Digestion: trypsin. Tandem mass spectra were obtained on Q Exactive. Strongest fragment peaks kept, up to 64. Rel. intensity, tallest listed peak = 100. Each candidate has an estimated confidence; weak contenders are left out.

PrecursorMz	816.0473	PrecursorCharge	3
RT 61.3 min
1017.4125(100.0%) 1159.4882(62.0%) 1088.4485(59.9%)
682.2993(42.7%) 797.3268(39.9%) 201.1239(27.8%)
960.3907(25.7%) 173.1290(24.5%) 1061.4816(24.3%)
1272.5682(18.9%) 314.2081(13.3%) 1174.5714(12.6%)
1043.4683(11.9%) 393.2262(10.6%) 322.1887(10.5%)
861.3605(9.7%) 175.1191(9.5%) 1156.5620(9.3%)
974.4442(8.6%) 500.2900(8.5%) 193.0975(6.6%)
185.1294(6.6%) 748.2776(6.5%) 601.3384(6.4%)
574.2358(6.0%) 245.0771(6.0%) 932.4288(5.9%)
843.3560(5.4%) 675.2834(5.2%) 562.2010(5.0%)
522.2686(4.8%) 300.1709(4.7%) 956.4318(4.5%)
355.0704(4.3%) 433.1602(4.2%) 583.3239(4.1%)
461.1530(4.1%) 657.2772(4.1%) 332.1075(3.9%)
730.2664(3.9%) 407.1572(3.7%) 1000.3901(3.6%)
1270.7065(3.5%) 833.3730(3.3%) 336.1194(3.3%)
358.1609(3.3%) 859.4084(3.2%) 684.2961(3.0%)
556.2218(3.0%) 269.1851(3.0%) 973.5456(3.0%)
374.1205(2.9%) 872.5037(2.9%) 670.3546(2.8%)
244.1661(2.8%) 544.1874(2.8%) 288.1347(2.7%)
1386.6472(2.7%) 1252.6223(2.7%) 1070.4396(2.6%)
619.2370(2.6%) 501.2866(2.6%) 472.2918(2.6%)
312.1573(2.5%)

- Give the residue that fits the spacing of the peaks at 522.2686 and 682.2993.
  Subtraction gives 160.0307, which matches the residue mass of cysteine (C) with carbamidomethylation (160.0306).

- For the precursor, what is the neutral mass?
  Using (m/z − 1.00728) × 3, the mass is 2445.120 Da.

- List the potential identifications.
  - SLIWTSEDEIIAAGYDC(+57.02)EAFR: high

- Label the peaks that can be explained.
  173.1290 = a2, 175.1191 = y1, 185.1294 = int. IA, 201.1239 = b2, 245.0771 = int. ED, 288.1347 = int. WT, 300.1709 = int. IW, 314.2081 = b3, 322.1887 = y2, 332.1075 = int. SED, 336.1194 = int. GYD, 358.1609 = int. DEI, 374.1205 = int. EDE, 393.2262 = y3, 407.1572 = int. AGYD, 433.1602 = int. TSED, 461.1530 = int. SEDE, 472.2918 = a4, 500.2900 = b4, 522.2686 = y4, 583.3239 = b5-H2O, 601.3384 = b5, 670.3546 = b6-H2O, 682.2993 = y5, 797.3268 = y6, 960.3907 = y7, 1000.3901 = y8-NH3, 1017.4125 = y8, 1043.4683 = b9-H2O, 1061.4816 = b9, 1070.4396 = y9-H2O, 1088.4485 = y9, 1156.5620 = b10-H2O, 1159.4882 = y10, 1174.5714 = b10, 1272.5682 = y11